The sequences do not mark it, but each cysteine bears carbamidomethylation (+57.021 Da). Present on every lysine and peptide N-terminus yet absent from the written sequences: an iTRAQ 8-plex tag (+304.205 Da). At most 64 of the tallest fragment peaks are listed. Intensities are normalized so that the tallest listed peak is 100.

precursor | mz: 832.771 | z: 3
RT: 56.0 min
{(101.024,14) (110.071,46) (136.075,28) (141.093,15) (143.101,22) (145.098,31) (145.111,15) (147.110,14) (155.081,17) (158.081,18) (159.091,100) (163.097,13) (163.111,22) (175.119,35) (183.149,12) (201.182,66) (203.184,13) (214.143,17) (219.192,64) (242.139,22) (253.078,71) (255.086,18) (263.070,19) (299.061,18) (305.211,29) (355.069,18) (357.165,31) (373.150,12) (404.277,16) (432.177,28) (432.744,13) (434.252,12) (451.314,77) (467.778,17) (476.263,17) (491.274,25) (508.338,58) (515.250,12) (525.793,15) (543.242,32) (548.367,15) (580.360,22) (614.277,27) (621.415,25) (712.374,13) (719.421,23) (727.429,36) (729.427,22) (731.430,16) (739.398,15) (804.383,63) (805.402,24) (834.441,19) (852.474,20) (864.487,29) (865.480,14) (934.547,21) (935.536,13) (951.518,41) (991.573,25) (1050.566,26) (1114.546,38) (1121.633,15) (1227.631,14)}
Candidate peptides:
1) GEFTLM[Oxidation]DLFMGPSEIGK [confident]
Modified residues: oxidation on M6
Molecular formula: C98[13C]14H178N24[15N]2O33S2
Calculated monoisotopic mass: 2495.2901 Da
Matched intensity: 21%
Protein: JHE-like carboxylesterase 1 (C7M84_007118, A0A3R7QQ39)
Residues: 318-334
Neutral mass: 2495.291 Da
Residues whose order the peaks leave open: G1-E2, F3-T4, M6-D7, F9-M10, P12-E14
Identified fragments: y1 (451.314), y2 (508.338), y3 (621.415), y6 (934.547), y6^2 (467.778), y7 (991.573), b2 (491.274), b4 (739.398), b5 (852.474), b7 (1114.546), b8 (1227.631), tag ion (305.211)

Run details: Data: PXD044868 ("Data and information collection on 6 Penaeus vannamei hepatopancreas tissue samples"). organism=Penaeus vannamei. Sample conditions: material: hepatopancreas; treatment: white spot syndrome virus infection; time: 12 h post infection. The proteins underwent trypsin digestion. Acquisition was done on Q Exactive HF.